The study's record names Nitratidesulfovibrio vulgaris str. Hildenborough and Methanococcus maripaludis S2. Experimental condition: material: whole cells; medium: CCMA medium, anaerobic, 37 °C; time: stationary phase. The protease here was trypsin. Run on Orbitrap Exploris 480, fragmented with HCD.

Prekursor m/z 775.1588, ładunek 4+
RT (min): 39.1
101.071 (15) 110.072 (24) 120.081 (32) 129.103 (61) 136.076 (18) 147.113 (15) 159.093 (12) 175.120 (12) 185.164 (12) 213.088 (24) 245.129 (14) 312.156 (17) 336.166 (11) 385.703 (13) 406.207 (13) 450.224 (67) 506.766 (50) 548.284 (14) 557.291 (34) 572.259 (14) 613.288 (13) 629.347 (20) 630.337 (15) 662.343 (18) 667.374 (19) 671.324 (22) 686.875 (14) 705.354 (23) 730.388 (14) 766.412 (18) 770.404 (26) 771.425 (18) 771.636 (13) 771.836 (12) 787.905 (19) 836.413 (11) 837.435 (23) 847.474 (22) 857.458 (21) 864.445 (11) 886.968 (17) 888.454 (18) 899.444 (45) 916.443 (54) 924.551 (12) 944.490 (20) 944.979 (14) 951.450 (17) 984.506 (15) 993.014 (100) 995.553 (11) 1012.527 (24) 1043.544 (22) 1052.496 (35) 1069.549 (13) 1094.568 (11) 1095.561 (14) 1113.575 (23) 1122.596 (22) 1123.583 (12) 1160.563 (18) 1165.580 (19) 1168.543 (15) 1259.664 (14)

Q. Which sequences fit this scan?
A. YRHDVVELTPDVVSDIHQFGGTILGSSR, probability 0.90

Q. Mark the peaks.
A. 175.120 y1, 406.207 y4, 847.474 y9, 1122.596 y11, 1259.664 y12, 630.337 y12 2+, 686.875 y13 2+, 787.905 y15 2+, 837.435 y16 2+, 886.968 y17 2+, 944.490 y18 2+, 993.014 y19 2+, 662.343 y19 3+, 1043.544 y20 2+, 572.259 b4, 671.324 b5, 336.166 b5 2+, 770.404 b6, 385.703 b6 2+, 899.444 b7, 450.224 b7 2+, 1012.527 b8, 506.766 b8 2+, 1113.575 b9, 557.291 b9 2+, 245.129 y2-NH3, 984.506 y19-NH3 2+, 1095.561 b9-H2O, 548.284 b9-H2O 2+, 213.088 int PD, 312.156 int PDV, 613.288 int PDVVSD, 101.071 Q immonium, 110.072 H immonium, 120.081 F immonium, 136.076 Y immonium
Likely also present: ETERETGIPFITDVQDEFAK, charge 3, m/z 775.72; its peaks: 147.113 y1, 916.443 b8, 951.450 y8, 1052.496 y9, 1160.563 b10, 1165.580 y10